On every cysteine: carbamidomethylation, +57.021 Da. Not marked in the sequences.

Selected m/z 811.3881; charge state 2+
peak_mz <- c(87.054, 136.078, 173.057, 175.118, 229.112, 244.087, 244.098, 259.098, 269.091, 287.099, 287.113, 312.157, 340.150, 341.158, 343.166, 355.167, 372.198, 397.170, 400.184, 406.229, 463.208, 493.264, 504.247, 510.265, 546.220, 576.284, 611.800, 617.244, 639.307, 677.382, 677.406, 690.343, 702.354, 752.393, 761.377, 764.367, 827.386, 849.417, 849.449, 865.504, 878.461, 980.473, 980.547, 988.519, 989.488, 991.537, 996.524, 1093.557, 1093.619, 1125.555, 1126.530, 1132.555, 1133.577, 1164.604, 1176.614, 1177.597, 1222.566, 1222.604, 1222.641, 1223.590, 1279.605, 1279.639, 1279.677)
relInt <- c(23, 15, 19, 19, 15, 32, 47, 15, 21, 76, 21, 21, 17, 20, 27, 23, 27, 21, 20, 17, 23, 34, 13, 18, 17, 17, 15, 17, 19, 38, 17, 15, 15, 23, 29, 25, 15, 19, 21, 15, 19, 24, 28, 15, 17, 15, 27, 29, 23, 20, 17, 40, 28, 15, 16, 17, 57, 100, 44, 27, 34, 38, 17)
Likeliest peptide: DQVFGSNLANLCQR
Confidence in the match: 90%
Mods: only the fixed ones
Elemental formula: C67H108N22O23S
Monoisotopic mass: 1620.7678 Da
Bond coverage: 8 of 13
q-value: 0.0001
From protein: Rho GTPase-activating protein 12 (ARHGAP12, Q8IWW6)
Position in protein: 651-664
Species: Homo sapiens
Precursor neutral mass: 1620.762 Da
Order taken from the database: D1-V3, G5-S6, N7-L8, C12-Q13
Fragment annotation: 175.118 y1 | 343.166 b3 | 463.208 y3 | 576.284 y4 | 617.244 b6-17 | 690.343 y5 | 761.377 y6 | 988.519 y8 | 1132.555 y10 | 1279.605 y11

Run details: The sample analysed here came from Homo sapiens. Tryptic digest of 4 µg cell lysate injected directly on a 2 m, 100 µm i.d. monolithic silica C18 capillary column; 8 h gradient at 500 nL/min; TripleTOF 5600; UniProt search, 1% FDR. Proteins were cut into peptides with trypsin. Analysis was carried out on TripleTOF 5600.